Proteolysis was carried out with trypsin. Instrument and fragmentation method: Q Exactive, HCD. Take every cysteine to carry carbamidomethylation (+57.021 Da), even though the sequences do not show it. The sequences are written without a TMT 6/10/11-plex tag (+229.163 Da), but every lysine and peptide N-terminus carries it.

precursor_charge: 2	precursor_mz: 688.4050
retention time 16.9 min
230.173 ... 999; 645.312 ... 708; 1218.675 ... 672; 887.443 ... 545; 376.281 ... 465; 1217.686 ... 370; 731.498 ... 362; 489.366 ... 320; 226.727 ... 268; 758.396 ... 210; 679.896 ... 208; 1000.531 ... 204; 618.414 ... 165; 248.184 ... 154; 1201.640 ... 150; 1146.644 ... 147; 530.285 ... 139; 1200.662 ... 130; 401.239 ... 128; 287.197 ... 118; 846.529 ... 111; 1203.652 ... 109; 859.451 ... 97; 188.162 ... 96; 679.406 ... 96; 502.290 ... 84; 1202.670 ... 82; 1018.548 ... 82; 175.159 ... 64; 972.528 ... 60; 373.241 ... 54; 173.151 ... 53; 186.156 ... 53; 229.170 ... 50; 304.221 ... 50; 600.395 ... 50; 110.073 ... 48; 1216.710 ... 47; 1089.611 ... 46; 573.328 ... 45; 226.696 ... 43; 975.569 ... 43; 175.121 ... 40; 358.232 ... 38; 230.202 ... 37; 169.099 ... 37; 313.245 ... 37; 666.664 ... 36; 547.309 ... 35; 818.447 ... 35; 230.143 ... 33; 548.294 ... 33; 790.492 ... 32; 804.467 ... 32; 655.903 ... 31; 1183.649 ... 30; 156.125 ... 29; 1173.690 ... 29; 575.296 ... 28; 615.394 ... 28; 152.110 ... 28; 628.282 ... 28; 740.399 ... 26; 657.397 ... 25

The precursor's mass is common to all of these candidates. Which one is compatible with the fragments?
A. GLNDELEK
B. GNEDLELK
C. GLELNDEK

B, peptide GNEDLELK. For the b and y ions, the match counts are 6 for A, 14 for B and 4 for C.

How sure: 99%
Fragment ions: intact tag at 230.173; b4+ at 645.312; b6+ at 887.443; y1+ at 376.281; y4+ at 731.498; y2+ at 489.366; b5+ at 758.396; precursor-NH3++ at 679.896; b7+ at 1000.531; y3+ at 618.414; b3+ at 530.285; b2+ at 401.239; b1+ at 287.197; y5+ at 846.529; a6+ at 859.451; precursor-H2O++ at 679.406; a3+ at 502.290; a7+ at 972.528; a2+ at 373.241; y3-H2O+ at 600.395; y7+ at 1089.611; y6+ at 975.569; b4-NH3+ at 628.282